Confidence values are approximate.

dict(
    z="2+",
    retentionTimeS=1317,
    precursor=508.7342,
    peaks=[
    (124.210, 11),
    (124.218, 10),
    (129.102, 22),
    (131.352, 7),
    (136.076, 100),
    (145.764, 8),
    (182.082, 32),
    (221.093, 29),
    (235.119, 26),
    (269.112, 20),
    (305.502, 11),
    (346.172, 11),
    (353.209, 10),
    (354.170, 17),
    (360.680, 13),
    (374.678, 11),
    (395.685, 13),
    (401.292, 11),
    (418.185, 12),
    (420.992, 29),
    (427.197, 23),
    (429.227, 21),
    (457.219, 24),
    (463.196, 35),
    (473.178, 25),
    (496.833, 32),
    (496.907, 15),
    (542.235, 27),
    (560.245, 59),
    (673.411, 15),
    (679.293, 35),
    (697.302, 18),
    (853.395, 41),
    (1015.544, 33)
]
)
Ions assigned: [(136.076, "imm Y"), (182.082, "y(1)"), (221.093, "b(2)"), (235.119, "internal-HP"), (269.112, "y(2)"), (346.172, "b(6)^2"), (374.678, "b(7)^2"), (427.197, "y(8)^2"), (429.227, "a(4)"), (457.219, "b(4)"), (463.196, "y(4)"), (542.235, "y(5)-H2O"), (560.245, "y(5)"), (679.293, "y(6)-H2O"), (697.302, "y(6)"), (853.395, "y(8)")]
ID: YGVHPHGSY
Match confidence: 0.99
Error: +2.6 ppm
Intensity explained: 64%
Cleavages seen: 8 of 8
Source protein: Proteasome subunit beta type-10 (PSMB10, P40306)
Stretches of unproven order: none

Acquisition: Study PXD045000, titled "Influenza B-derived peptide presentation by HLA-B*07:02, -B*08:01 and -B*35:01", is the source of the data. Derived from Homo sapiens. Conditions of this sample: strain: C1R.B*35:01; material: B-lymphoblastoid cells; genotype: transfected with HLA-B*35:01; treatment: uninfected; extract: HLA class I peptides immunopurified with W6/32 antibody; fraction: pool 8. Protease treatment was omitted before the peptides were measured. The instrument used was Q Exactive.